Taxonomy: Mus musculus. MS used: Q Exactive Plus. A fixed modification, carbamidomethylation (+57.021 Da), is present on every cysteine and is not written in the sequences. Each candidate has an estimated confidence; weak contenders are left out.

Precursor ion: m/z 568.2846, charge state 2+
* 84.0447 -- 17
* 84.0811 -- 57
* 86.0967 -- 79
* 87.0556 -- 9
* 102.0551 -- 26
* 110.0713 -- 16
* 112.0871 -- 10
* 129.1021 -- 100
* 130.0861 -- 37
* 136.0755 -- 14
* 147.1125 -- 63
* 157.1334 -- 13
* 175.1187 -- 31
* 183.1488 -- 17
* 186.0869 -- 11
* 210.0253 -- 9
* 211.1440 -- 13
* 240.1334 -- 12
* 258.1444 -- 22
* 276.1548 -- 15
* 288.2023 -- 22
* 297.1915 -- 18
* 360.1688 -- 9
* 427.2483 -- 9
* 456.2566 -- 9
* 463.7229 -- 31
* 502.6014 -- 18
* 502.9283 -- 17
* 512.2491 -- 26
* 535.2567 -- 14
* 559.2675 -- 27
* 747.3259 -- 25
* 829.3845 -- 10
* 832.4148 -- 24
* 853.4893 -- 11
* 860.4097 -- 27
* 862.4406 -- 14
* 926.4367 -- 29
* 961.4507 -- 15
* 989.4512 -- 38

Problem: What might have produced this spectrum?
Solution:
* AIRDMCLEK	0.99

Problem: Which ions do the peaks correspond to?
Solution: y1 +K (147.1125) | y2 +E (276.1548) | b4 (456.2566) | b6 +MC (747.3259) | b7 +L (860.4097) | b8 +E (989.4512) | y1-18 (129.1021) | y1-17 (130.0861) | y2-18 (258.1444) | a2 (157.1334) | a7 (832.4148) | a8 (961.4507) | Imm-E-18 (84.0447) | Imm-K-17 (84.0811) | Imm-L/I (86.0967) | Imm-E (102.0551) | Imm-R-17 (112.0871)

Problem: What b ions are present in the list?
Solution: b4, b6, b7 and b8.

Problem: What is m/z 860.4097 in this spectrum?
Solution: For m/z 860.4097, the assignment is b7: the first 7 residues (AIRDMCL), charge 1+.

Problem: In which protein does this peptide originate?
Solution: U5 small nuclear ribonucleoprotein 200 kDa helicase (Snrnp200, Q6P4T2), residues 737 to 745.